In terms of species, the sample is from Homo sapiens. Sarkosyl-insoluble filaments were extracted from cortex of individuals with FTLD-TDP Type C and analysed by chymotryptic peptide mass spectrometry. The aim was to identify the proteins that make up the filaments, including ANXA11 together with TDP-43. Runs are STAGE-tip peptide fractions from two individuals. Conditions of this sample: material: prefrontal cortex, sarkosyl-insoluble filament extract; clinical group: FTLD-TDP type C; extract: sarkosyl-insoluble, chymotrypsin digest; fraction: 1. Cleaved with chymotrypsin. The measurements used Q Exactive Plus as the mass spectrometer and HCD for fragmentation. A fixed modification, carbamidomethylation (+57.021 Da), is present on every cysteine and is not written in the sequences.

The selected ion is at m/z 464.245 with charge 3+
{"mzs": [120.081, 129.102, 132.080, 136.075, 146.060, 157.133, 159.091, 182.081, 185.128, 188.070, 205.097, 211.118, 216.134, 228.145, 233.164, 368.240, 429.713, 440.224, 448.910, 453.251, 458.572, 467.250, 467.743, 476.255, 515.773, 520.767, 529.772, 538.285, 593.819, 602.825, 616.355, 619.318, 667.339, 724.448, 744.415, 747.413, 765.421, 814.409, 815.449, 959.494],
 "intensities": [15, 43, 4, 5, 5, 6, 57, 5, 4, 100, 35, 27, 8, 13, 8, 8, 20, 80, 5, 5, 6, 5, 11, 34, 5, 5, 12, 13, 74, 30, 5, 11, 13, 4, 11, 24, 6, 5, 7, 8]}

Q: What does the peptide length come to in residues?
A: 11 residues.

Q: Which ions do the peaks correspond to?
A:
205.097,y1
476.255,y7^2+
228.145,b2
440.224,b4
429.713,b7^2+
529.772,b9^2+
593.819,b10^2+
467.250,y7-18^2+
467.743,y7-17^2+
211.118,b2-17
520.767,b9-18^2+
458.572,p-17^3+
216.134,int. SK
120.081,Imm-F
159.091,Imm-W

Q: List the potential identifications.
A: ARPDFRDISKW - 0.99

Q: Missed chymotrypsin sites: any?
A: Cleavage was missed after F5, for a total of 1.

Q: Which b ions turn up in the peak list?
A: b2, b4, b7, b9 and b10.